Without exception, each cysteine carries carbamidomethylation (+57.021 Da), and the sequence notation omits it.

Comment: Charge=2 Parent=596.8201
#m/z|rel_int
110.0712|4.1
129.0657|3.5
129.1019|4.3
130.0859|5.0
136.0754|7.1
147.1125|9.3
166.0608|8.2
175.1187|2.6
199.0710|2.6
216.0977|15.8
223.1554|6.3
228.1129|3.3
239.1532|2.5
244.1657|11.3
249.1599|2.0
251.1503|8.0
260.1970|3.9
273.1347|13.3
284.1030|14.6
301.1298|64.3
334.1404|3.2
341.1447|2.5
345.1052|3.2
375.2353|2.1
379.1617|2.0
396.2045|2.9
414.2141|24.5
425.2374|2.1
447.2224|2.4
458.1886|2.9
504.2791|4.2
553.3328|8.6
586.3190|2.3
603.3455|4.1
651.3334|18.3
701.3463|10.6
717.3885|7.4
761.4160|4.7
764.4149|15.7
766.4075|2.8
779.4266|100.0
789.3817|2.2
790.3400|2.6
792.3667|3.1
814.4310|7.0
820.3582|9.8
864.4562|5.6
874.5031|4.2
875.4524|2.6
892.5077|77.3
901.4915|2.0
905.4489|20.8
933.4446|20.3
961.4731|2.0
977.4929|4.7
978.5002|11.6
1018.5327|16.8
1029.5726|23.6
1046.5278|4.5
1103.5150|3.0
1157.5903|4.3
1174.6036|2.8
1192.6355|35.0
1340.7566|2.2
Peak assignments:
147.11: y1
260.20: y2
779.43: y7
892.51: y8
1029.57: y9
301.13: b2
414.21: b3
820.36: b7
933.44: b8
1046.53: b9
129.10: y1-H2O
130.09: y1-NH3
761.42: y7-H2O
874.50: y8-H2O
396.20: b3-H2O
273.13: a2
792.37: a7
905.45: a8
1018.53: a9
1192.64: p
223.16: internal-HL-CO
251.15: internal-HL
110.07: immonium H
136.08: immonium Y
Proposed sequence: YHLPESAIIK plus a sodium ion in place of a proton (+21.982 Da), site not determined
Estimated confidence: probable, 90%

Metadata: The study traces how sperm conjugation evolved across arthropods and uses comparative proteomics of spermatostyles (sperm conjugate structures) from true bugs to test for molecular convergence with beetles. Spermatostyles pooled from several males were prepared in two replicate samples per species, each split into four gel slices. Experimental condition: organism: Cuerna striata; material: spermatostyles (pooled from several males); extract: SDS-PAGE gel slice, in-gel tryptic digest; fraction: gel slice 2. Enzyme used for proteolysis: trypsin. Source instrument: Orbitrap Fusion Lumos.